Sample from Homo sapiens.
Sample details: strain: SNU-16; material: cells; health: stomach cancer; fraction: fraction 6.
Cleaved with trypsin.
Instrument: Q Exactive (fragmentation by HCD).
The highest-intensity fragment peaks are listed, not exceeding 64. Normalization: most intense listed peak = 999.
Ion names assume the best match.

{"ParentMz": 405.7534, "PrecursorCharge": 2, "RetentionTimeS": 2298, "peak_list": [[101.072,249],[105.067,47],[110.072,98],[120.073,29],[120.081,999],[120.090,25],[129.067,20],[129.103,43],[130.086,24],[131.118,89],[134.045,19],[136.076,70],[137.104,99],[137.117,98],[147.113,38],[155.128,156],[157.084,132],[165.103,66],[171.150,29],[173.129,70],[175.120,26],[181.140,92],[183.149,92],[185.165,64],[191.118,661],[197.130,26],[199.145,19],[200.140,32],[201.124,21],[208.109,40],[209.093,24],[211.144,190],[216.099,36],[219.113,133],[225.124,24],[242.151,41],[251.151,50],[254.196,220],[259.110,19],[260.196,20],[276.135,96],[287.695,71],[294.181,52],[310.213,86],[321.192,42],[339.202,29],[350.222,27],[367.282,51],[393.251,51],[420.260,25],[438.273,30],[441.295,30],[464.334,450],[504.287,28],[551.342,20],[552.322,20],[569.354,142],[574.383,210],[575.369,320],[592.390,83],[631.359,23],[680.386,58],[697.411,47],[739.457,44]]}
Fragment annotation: 101.07 = imm. Q | 120.08 = imm. F | 137.12 = y1-H2O | 155.13 = y1 | 183.15 = PL-CO internal | 191.12 = a2 | 211.14 = PL internal | 219.11 = b2 | 254.20 = y2 | 276.14 = FQ internal | 310.21 = PLV internal | 339.20 = QPL internal | 367.28 = y3 | 438.27 = QPLV internal | 464.33 = y4 | 575.37 = y5-NH3 | 592.39 = y5 | 739.46 = y6
Possible identities: {"AFQPLVK(+8.01)": "secure, 99%"}
Modifications: a heavy SILAC label on K7
Precursor error: +3.9 ppm
Backbone bonds with an ion: 6 of 6
Protein: Deoxyribonuclease-2-alpha (DNASE2, O00115)
Order not fixed by the main ion series: none